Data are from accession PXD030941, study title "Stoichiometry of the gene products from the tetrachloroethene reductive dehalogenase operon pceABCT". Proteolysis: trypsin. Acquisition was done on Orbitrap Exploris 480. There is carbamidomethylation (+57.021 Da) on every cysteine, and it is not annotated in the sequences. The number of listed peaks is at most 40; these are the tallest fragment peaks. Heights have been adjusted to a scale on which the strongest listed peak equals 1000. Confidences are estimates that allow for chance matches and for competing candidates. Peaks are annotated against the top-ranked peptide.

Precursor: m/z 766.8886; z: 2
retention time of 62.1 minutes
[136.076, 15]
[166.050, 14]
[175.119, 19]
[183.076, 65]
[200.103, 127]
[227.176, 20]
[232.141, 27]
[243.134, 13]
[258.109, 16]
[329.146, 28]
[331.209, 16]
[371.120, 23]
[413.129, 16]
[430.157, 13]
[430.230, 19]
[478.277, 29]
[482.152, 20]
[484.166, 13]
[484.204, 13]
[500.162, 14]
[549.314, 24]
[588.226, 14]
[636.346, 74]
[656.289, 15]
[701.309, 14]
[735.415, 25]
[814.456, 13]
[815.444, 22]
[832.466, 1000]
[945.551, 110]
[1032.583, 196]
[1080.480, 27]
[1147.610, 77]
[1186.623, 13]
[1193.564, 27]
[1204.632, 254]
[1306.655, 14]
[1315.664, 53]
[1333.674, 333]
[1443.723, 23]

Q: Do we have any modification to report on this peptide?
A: No modifications to list.

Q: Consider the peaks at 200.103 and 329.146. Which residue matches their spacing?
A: Gap 129.043: glutamate (E), residue mass 129.043.

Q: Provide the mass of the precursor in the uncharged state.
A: Result 1531.763 Da; calc: (m/z − 1.00728) × 2.

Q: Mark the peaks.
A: {"y1 +R": 175.119, "y2 +G": 232.141, "y3 +V": 331.209, "y4 +F": 478.277, "y5 +A": 549.314, "y6 +S": 636.346, "y7 +V": 735.415, "y8 +P": 832.466, "y9 +L": 945.551, "y10 +S": 1032.583, "y11 +D": 1147.610, "y12 +G": 1204.632, "y13 +E": 1333.674, "b2 +AQ": 200.103, "b3 +E": 329.146, "b6 +GDS": 588.226, "b7 +L": 701.309, "y8-H2O": 814.456, "y8-NH3": 815.444, "y12-H2O": 1186.623, "y13-H2O": 1315.664, "y14-H2O": 1443.723, "b2-NH3": 183.076, "b5-NH3": 484.166, "internal QE": 258.109, "internal QEGD": 430.157}

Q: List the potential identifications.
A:
  AQEGDSLPVSAFVGR (0.99)

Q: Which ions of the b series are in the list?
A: b2, b3, b6 and b7.

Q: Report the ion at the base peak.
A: m/z 832.466 is due to y8, that is, the last 8 residues (PVSAFVGR), charge 1+.

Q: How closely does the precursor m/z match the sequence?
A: From the calculated m/z, 766.8888, an error of -0.3 ppm follows.

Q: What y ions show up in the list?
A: y1, y2, y3, y4, y5, y6, y7, y8, y9, y10, y11, y12 and y13.